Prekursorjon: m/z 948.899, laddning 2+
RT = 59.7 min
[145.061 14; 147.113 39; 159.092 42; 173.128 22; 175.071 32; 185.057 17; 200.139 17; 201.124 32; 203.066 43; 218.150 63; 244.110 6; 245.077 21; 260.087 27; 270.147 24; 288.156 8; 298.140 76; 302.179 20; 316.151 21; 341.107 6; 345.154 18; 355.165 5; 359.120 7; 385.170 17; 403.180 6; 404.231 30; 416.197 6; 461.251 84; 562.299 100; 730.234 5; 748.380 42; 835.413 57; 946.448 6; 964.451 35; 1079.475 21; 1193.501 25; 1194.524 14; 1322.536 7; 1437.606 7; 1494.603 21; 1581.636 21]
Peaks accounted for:
| m/z | ion |
|---|---|
| 562.299 | y5 |
| 461.251 | y4 |
| 298.140 | b3-H2O |
| 218.150 | y2 |
| 835.413 | y7 |
| 203.066 | b2 |
| 748.380 | y6 |
| 159.092 | imm(W) |
| 147.113 | y1 |
| 964.451 | y8 |
| 201.124 | y2-NH3 |
| 175.071 | a2 |
| 404.231 | y3 |
| 260.087 | internal-SGD |
| 1193.501 | y10 |
| 245.077 | internal-DE |
| 1581.636 | y14 |
| 316.151 | b3 |
| 1079.475 | y9 |
| 1494.603 | y13 |
| 345.154 | internal-WTG |
| 385.170 | b4-H2O |
| 185.057 | b2-H2O |
| 200.139 | y2-H2O |
| 145.061 | internal-SG |
| 288.156 | a3 |
| 359.120 | internal-DEN |
| 1437.606 | y12 |
| 946.448 | y8-H2O |
| 341.107 | internal-DEN-H2O |
| 244.110 | internal-GW |
| 403.180 | b4 |
Potential peptides:
- DSLSGDENDESWTGWAK 99%
Chemical formula: C80H113N21O33
Monoisotopic mass: 1895.7810 Da
Matched intensity: 90%
Neutral mass: 1895.783 Da

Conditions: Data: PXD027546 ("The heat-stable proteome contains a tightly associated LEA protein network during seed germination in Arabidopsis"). The sample was sourced from Arabidopsis thaliana. Sample conditions: strain: Col-0; genotype: wild type; extract: heat-stable protein fraction. The digesting enzyme was trypsin. Which instrument and fragmentation? Q Exactive HF and HCD.